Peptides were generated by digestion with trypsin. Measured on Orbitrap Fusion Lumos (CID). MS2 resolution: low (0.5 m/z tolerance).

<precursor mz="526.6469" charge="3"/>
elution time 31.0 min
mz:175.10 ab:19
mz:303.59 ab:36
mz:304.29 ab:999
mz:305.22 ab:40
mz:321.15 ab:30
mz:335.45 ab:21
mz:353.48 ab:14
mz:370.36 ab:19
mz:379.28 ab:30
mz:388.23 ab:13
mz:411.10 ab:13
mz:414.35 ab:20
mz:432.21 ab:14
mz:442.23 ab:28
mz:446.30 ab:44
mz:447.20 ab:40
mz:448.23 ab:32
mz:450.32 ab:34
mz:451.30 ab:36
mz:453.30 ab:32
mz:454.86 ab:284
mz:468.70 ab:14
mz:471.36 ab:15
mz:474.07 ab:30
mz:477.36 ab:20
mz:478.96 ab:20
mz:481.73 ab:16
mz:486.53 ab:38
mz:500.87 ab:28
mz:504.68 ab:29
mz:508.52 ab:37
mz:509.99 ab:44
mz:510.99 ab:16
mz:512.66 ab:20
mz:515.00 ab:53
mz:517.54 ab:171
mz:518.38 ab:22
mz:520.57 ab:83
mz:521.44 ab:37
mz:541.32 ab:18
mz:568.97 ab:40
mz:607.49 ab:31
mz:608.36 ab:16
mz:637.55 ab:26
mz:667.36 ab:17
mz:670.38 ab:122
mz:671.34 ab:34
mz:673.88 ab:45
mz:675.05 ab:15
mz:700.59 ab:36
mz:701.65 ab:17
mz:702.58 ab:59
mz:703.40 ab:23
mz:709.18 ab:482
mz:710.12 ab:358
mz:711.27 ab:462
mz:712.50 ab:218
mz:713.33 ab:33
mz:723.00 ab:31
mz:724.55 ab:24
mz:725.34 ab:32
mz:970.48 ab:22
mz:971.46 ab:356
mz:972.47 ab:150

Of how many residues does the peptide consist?
8 residues.

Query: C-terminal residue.
That is arginine (R).

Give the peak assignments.
607.49 -> y2 | 304.29 -> y2++ | 454.86 -> y5++ | 568.97 -> y7++ | 442.23 -> b1 | 670.38 -> b3 | 379.28 -> b4++ | 971.46 -> b6 | 702.58 -> b7++ | 414.35 -> a1 | 520.57 -> precursor-H2O+++ | 608.36 -> y2 M+1 | 671.34 -> b3 M+1 | 972.47 -> b6 M+1

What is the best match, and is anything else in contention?
(+304.21)-HVESVDK(+304.21)R
Assignment confidence: 95%

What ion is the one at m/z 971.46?
The peak at m/z 971.46 is b6: the first 6 residues (HVESVD), charge 1+.